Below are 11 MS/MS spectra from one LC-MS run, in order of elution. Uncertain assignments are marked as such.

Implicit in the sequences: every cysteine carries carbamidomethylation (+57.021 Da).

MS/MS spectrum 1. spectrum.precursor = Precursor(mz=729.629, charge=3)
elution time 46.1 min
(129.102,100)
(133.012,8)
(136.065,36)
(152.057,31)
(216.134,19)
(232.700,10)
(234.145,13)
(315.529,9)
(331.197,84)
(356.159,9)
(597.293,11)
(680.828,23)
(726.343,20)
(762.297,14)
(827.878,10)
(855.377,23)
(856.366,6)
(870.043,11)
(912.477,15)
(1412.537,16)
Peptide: SKYGLQDS(+79.97)DEEEEEHPSK (confidence 0.75) or SKY(+79.97)GLQDSDEEEEEHPSK (confidence 0.10)
The fragments leave the site open.
Assigned peaks (first sequence):
129.102 → y1-H2O
331.197 → y3
855.377 → y7
726.343 → y6
216.134 → b2
1412.537 → y12-H3PO4
234.145 → y2
597.293 → y5

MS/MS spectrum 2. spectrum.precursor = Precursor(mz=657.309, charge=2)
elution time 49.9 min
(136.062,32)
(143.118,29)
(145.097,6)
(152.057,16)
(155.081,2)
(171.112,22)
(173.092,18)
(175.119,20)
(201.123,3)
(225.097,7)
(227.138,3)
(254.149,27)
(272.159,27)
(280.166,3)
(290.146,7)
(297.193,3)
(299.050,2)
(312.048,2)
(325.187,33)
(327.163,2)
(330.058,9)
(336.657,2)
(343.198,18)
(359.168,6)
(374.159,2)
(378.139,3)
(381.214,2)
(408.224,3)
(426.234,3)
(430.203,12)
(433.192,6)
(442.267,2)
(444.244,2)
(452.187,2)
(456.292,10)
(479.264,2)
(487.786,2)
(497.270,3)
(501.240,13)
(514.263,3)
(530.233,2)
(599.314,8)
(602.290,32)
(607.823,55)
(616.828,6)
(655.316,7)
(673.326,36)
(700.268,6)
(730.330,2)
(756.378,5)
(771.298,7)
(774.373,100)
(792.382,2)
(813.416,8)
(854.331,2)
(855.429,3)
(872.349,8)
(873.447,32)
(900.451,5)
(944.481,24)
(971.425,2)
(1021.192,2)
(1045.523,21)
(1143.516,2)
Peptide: AVTAVTATAAS(+79.97)DR (confidence 0.99)
PTMs: phosphorylation on S11
Residues whose order the peaks leave open: A1-V2, T8-S11
Assigned peaks:
774.373 → y8-H3PO4
673.326 → y7-H3PO4
325.187 → b4-H2O
602.290 → y6-H3PO4
873.447 → y9-H3PO4
143.118 → a2
254.149 → b3-H2O
272.159 → b3
944.481 → y10-H3PO4
171.112 → b2
1045.523 → y11-H3PO4
175.119 → y1
173.092 → internal TA
343.198 → b4
501.240 → y5-H3PO4
430.203 → y4-H3PO4
872.349 → y8
290.146 → y2
771.298 → y7
700.268 → y6
145.097 → internal TA-CO
359.168 → y3-H3PO4
201.123 → internal VT
971.425 → y9
155.081 → internal TA-H2O
854.331 → y8-H2O
442.267 → b5
1143.516 → y11

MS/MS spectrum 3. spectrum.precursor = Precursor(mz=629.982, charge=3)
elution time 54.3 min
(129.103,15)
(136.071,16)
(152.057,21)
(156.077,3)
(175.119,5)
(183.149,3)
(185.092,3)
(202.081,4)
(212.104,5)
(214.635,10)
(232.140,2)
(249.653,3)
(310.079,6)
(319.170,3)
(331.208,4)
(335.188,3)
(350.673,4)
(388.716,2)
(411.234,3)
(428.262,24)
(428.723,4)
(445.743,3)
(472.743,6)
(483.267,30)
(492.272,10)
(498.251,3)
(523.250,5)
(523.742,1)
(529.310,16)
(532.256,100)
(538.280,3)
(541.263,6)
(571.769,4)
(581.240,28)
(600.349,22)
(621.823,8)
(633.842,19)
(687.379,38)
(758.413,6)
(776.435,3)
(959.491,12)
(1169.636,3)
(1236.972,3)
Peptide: KKGSEIQSSS(+79.97)ALYPVGR isolated at M+1 (confidence 0.20) or KKGSEIQSS(+79.97)SALYPVGR isolated at M+1 (confidence 0.15) or KKGSEIQS(+79.97)SSALYPVGR isolated at M+1 (confidence 0.15) or KKGSEIQSSSALY(+79.97)PVGR isolated at M+1 (confidence 0.10)
The fragments leave the site open.
Assigned peaks (first sequence):
687.379 → y6-NH3
428.262 → y4
129.103 → b2 2+
214.635 → y4 2+
758.413 → y7-NH3
175.119 → y1
331.208 → y3
411.234 → y4-NH3
232.140 → y2

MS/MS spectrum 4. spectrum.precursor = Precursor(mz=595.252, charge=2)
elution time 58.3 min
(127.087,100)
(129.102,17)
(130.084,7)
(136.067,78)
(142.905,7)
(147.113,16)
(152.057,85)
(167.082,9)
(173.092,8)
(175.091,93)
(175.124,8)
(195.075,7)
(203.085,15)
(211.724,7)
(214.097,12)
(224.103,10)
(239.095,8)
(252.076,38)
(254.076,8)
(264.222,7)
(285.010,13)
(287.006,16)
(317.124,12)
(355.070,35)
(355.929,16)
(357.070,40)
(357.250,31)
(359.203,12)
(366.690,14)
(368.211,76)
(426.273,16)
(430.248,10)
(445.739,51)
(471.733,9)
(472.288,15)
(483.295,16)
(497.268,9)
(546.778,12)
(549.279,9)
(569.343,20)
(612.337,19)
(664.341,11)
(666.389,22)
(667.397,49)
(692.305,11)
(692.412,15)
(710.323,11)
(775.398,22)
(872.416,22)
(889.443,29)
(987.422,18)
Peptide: AMNYEGS(+79.97)PIK (confidence 0.99)
PTMs: phosphorylation on S7
Residues whose order the peaks leave open: A1-M2, Y4-S7, P8-I9
Assigned peaks:
175.091 → a2
357.250 → y3
889.443 → y8-H3PO4
775.398 → y7-H3PO4
612.337 → y6-H3PO4
987.422 → y8
129.102 → y1-H2O
147.113 → y1
483.295 → y5-H3PO4
426.273 → y4-H3PO4
203.085 → b2
317.124 → b3
692.305 → y6-H2O
130.084 → y1-NH3

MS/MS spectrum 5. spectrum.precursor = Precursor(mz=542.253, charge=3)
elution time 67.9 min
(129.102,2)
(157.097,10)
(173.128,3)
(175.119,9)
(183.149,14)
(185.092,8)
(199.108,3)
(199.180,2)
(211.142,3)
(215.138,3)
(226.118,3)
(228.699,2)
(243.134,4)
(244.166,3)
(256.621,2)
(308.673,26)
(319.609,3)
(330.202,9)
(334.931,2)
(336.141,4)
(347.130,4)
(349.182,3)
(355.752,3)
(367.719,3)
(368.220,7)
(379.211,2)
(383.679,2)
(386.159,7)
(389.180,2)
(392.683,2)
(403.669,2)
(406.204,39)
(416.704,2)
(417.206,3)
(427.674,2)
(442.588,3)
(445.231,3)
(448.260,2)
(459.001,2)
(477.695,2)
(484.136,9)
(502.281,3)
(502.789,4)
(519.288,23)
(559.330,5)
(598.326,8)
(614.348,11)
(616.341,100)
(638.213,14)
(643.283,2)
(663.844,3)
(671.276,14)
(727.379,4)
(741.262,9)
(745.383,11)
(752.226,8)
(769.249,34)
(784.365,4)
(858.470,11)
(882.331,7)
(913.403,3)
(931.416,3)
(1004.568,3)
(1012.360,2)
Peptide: SPRS(+79.97)ENEKPGLSSR isolated at M+1 (confidence 0.25) or S(+79.97)PRSENEKPGLSSR isolated at M+1 (confidence 0.15)
The fragments leave the site open.
Assigned peaks (first sequence):
616.341 → y6
308.673 → y6 2+
519.288 → y5
157.097 → a2
175.119 → y1
185.092 → b2
598.326 → y6-H2O
349.182 → y3

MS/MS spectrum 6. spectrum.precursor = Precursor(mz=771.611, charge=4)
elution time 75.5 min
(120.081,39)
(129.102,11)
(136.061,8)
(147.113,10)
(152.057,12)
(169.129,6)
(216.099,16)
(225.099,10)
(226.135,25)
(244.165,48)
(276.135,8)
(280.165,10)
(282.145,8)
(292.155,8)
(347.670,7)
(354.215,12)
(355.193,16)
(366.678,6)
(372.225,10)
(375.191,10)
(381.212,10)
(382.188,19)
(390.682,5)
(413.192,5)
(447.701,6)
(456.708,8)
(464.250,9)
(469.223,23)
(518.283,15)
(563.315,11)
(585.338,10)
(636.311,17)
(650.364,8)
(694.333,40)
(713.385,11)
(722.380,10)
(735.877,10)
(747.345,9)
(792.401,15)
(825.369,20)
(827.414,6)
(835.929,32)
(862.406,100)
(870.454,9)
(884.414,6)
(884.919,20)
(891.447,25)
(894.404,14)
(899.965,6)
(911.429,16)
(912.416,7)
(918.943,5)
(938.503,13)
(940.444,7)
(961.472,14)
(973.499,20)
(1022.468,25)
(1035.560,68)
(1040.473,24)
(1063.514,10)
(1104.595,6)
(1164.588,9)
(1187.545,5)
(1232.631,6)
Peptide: MIHSPQMSQFQSLTHQS(+79.97)PPQQNVQPK (confidence 0.90) or MIHSPQMSQFQSLT(+79.97)HQSPPQQNVQPK (confidence 0.05)
The fragments leave the site open.
PTMs: phosphorylation on S17
Residues whose order the peaks leave open: M1-H3, P5-Q6, S12-S17, P19-Q20, N22-V23
Assigned peaks (first sequence):
1035.560 → y9
244.165 → y2
694.333 → b6
120.081 → imm(F)
835.929 → y15-H3PO4 2+
1040.473 → b9
469.223 → b4
973.499 → y17-H3PO4 2+
825.369 → b7
884.919 → y15 2+
382.188 → b3
216.099 → internal SQ
355.193 → y3-NH3
518.283 → y9 2+
894.404 → b8-H2O
938.503 → y8
354.215 → y3-H2O
713.385 → y6
129.102 → y1-H2O
147.113 → y1
225.099 → internal HS
372.225 → y3
735.877 → y13-H3PO4 2+
585.338 → y5
276.135 → internal QF
456.708 → b8 2+
912.416 → b8
940.444 → y16-NH3 2+
347.670 → b6 2+
884.414 → a8
1232.631 → y11-H3PO4
899.965 → y16-H3PO4 2+
1104.595 → y10-H3PO4
447.701 → b8-H2O 2+
413.192 → b7 2+
1187.545 → b10

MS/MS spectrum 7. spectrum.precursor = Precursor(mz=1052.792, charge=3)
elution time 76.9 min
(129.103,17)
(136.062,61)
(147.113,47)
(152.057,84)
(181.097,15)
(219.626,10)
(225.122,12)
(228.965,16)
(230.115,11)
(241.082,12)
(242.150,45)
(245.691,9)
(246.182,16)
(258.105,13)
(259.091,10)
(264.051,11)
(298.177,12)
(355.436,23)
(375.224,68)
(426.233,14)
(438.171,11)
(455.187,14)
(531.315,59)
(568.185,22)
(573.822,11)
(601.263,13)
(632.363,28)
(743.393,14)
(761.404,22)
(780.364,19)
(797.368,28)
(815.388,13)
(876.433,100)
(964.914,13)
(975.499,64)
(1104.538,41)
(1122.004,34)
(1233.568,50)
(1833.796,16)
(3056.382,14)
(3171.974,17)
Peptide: IQENTQTPTVQEES(+79.97)EEEEVDETGVEVK (confidence 0.60) or IQENTQTPT(+79.97)VQEESEEEEVDETGVEVK (confidence 0.20) or IQENTQT(+79.97)PTVQEESEEEEVDETGVEVK (confidence 0.05)
The fragments leave the site open.
Assigned peaks (first sequence):
876.433 → y8
375.224 → y3
975.499 → y9
531.315 → y5
147.113 → y1
242.150 → b2
1104.538 → y10
632.363 → y6
761.404 → y7
129.103 → y1-H2O
246.182 → y2
426.233 → internal PTVQ
743.393 → y7-H2O
815.388 → b7
225.122 → b2-NH3
298.177 → internal PTV
241.082 → internal EE-H2O
230.115 → internal TQ
259.091 → internal EE

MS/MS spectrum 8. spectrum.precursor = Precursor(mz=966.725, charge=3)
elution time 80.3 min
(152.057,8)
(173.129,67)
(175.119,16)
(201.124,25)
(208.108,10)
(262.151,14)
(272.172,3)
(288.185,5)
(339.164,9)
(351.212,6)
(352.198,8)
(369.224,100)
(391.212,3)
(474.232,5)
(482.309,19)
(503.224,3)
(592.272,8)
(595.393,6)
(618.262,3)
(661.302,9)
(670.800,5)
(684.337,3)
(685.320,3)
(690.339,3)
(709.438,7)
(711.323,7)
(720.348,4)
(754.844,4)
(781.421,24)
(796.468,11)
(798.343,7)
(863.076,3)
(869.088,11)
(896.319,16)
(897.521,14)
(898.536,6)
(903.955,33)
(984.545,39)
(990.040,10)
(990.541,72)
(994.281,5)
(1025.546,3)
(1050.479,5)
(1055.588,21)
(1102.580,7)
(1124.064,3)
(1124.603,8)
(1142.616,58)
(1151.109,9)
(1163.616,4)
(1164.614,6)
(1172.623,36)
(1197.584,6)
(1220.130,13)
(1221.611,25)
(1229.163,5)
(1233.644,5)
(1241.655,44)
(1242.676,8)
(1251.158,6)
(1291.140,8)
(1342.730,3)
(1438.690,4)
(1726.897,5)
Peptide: S(+79.97)RS(+79.97)RS(+79.97)PT(+79.97)PPSSAGLGSNSAPPIPDSR (confidence 0.60)
Assigned peaks:
903.955 → y19 2+
781.421 → y7
175.119 → y1
262.151 → y2
1197.584 → y12
474.232 → y4
391.212 → y7 2+

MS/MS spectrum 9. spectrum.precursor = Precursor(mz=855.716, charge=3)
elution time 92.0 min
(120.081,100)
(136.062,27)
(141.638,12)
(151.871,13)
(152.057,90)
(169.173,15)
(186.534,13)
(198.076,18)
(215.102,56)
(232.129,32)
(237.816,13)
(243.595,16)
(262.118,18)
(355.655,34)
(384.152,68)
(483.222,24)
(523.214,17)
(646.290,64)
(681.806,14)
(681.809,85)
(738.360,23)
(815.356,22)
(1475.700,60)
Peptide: unassigned

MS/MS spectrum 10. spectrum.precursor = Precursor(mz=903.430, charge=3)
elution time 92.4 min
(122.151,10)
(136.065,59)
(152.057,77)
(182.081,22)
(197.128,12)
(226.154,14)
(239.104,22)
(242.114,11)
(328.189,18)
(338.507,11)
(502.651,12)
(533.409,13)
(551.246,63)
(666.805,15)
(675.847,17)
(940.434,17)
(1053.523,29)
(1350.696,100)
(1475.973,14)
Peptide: no confident match

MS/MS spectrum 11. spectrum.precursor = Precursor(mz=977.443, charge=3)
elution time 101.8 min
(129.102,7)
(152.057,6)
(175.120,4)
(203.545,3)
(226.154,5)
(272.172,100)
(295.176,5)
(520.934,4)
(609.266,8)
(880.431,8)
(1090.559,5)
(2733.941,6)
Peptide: SFS(+79.97)PKS(+79.97)PLELGEKLS(+79.97)PLPGGPGAGDPR (confidence 0.30) or S(+79.97)FSPKS(+79.97)PLELGEKLS(+79.97)PLPGGPGAGDPR (confidence 0.10) or S(+79.97)FS(+79.97)PKSPLELGEKLS(+79.97)PLPGGPGAGDPR (confidence 0.10) or S(+79.97)FS(+79.97)PKS(+79.97)PLELGEKLSPLPGGPGAGDPR (confidence 0.05)
The fragments leave the site open.
Assigned peaks (first sequence):
272.172 → y2
880.431 → y10
1090.559 → y12
226.154 → internal PK
175.120 → y1

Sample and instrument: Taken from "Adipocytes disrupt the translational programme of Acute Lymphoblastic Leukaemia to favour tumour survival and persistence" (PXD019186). Sample origin: Homo sapiens. The study asks how bone marrow adipocytes change the signalling of acute lymphoblastic leukaemia cells. Nalm-6 cells were co-cultured with 3T3-L1 adipocytes or pre-adipocytes for 24 or 72 h, then profiled by label-free phosphoproteomics. There were two biological replicates per condition, each injected twice. Experimental condition: strain: Nalm-6; material: leukaemia cells isolated from co-culture; health: acute lymphoblastic leukaemia; medium: RPMI 1640 with 10% FBS; extract: phosphopeptides (TiO2 enrichment). Proteolysis was carried out with trypsin. The instrument was Q Exactive.